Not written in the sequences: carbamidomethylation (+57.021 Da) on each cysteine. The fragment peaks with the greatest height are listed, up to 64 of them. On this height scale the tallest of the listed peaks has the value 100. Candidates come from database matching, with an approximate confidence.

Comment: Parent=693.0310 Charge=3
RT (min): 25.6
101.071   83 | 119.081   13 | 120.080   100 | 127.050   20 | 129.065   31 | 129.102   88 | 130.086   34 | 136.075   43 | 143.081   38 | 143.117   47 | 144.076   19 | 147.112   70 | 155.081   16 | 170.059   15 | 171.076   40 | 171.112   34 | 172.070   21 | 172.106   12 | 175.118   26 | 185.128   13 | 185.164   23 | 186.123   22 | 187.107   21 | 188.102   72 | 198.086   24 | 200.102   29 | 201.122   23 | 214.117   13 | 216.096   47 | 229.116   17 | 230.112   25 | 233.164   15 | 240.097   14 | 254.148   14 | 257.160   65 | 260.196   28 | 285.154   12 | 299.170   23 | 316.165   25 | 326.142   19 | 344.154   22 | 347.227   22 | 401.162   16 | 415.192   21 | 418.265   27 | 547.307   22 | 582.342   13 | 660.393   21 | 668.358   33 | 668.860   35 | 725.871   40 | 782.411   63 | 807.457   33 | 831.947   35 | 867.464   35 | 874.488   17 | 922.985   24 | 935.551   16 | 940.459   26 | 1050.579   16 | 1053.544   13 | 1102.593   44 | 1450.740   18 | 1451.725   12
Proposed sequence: NTQAVLDGDLDKFIEASLK
Certainty: 99%
Close rivals: none
Formula: C91H149N23O32
Error: -1.3 ppm
Explained intensity: 66%
Backbone bonds with an ion: 15 of 18
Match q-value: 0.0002
Residues the ladder does not order: N1-T2, G8-L10
Peak identities:
120.080  imm. F
129.102  y1-H2O
101.071  imm. Q
188.102  a2
147.112  y1
782.411  y14²⁺
143.117  AV-CO internal
216.096  b2
725.871  y13²⁺
867.464  y16²⁺
668.860  y12²⁺ 13C
831.947  y15²⁺
130.086  y1-NH3
171.112  AV internal
668.358  y12²⁺
807.457  y7
200.102  QA internal
260.196  y2
418.265  y4
230.112  TQ internal
198.086  b2-H2O
922.985  y17-NH3²⁺
299.170  QAV internal
201.122  y4-NH3²⁺
347.227  y3
547.307  y5
344.154  b3
415.192  b4
660.393  y6
326.142  b3-H2O
1450.740  y13
229.116  LD internal
401.162  LDGD internal
1050.579  y9
935.551  y8
172.106  QA-CO internal

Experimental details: Enzymatic digestion was performed using trypsin. Fragment spectra were generated by HCD and measured on Q Exactive HF.